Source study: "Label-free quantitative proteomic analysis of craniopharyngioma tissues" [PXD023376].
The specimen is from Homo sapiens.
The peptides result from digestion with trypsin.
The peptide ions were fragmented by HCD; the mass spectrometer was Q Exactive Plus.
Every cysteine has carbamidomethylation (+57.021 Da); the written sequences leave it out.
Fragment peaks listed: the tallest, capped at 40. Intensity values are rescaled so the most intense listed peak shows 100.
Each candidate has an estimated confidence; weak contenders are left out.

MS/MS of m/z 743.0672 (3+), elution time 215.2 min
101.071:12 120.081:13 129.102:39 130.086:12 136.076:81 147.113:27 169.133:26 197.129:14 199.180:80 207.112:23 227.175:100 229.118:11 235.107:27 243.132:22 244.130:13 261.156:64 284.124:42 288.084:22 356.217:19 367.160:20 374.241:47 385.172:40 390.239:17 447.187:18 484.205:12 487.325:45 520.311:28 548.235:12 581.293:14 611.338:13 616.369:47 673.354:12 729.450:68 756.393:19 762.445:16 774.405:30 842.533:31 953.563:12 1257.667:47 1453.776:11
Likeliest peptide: LLYPADTPVGN[+0.9840]DQLLEILNK (confidence 0.90); alternatively LLYPADTPVGNDQ[+0.9840]LLEILNK (confidence 0.05)
Too few site-determining ions to place the modification firmly.
PTMs: deamidation on N11 | Elemental formula: C101H163N23O33 | Precursor mass error: +0.6 ppm | Bonds covered: 12 of 19 | Protein: Periostin (POSTN, Q15063) | Protein positions: 627-646 | Species: Homo sapiens | Neutral mass: 2226.180 Da | Order not fixed by the main ion series: P4-D6, P8-V9, G10-Q13
Peak assignments (first sequence):
  147.113 y1 +K
  261.156 y2 +N
  374.241 y3 +L
  487.325 y4 +I
  616.369 y5 +E
  729.450 y6 +L
  842.533 y7 +L
  1257.667 y11
  1453.776 y13 +PV
  227.175 b2 +LL
  390.239 b3 +Y
  673.354 b6 +PAD
  774.405 b7 +T
  129.102 y1-H2O
  130.086 y1-NH3
  244.130 y2-NH3
  953.563 y8-NH3
  756.393 b7-H2O
  199.180 a2
  169.133 internal PV-CO
  197.129 internal PV
  243.132 internal LE
  284.124 internal PAD
  288.084 internal GN[+0.9840]D
  356.217 internal LLE
  385.172 internal PADT
  447.187 internal YPAD
  484.205 internal PVGN[+0.9840]D
  581.293 internal PADTPV
  101.071 immonium Q
  136.076 immonium Y